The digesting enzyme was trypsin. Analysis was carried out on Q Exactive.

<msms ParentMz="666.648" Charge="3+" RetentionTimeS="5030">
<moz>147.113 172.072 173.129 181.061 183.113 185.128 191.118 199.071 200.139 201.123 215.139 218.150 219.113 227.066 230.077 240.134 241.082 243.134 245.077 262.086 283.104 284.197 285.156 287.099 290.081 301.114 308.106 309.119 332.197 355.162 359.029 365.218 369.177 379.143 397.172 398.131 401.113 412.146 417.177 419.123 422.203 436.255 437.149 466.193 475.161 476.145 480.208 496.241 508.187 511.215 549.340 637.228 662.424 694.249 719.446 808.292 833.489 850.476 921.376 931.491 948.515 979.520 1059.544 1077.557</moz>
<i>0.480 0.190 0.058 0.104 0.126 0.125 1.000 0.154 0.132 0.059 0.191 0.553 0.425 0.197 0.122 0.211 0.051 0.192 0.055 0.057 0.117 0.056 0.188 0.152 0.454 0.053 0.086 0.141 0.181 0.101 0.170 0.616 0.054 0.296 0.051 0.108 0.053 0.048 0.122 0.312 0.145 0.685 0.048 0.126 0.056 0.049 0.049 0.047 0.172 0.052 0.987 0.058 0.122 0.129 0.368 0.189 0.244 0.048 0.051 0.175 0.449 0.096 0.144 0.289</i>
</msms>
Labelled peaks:
y1 +K 147.113
y2 +A 218.150
y3 +F 365.218
y3(2+) 183.113
y4 +A 436.255
y5 +L 549.340
y6 +I 662.424
y7 +G 719.446
y8 +N 833.489
y9 +D 948.515
y10 +E 1077.557
b2 +AF 219.113
b3 +C(cam) 379.143
b4 +E 508.187
b5 +E 637.228
b6 +G 694.249
b7 +N 808.292
b8 +I 921.376
y2-18 200.139
y2-17 201.123
y9-17 931.491
y10-18 1059.544
a2 191.118
internal GN 172.072
internal LA 185.128
internal IE-28 215.139
internal ED-18 227.066
internal DN 230.077
internal IE 243.134
internal ED 245.077
internal C(cam)E-28 262.086
internal EGN-18 283.104
internal GIL 284.197
internal GNI 285.156
internal DNG 287.099
internal C(cam)E 290.081
internal EGN 301.114
internal FC(cam) 308.106
internal LAF 332.197
internal C(cam)EE-18 401.113
internal C(cam)EE 419.123
internal FC(cam)E 437.149
internal C(cam)EEG 476.145
Ranking:
1. AFC(cam)EEGNIEDNGILAFAK | near certain, 99%
Mods: carbamidomethylation on C3; Elemental formula: C87H132N22O30S; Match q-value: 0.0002; Precursor neutral mass: 1996.922 Da; Order taken from the database: A1-F2